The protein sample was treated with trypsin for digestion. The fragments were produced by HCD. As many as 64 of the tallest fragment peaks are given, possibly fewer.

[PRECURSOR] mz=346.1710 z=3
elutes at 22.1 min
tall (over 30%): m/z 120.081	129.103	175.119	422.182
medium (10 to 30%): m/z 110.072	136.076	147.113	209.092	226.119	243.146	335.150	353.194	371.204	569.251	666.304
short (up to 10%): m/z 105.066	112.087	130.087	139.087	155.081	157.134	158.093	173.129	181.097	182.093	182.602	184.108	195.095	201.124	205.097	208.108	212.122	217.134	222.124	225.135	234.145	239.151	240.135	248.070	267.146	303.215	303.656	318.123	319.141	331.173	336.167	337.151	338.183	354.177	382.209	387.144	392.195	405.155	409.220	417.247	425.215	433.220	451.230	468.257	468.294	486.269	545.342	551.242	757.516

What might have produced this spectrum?
NKQPFSC(cam)R
Certainty: 98%

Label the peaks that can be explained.
imm. R-NH3 (112.09); imm. F (120.08); y1-NH3+ (158.09); y1+ (175.12); b2-H2O+ (225.14); b2-NH3+ (226.12); b2+ (243.15); internal SC(cam) (248.07); y2-NH3+ (318.12); y2+ (335.15); b3-H2O+ (353.19); b3-NH3+ (354.18); b3+ (371.20); y3-NH3+ (405.16); y3+ (422.18); b4-NH3+ (451.23); b4+ (468.26); y4-H2O+ (551.24); y4+ (569.25); y5+ (666.30)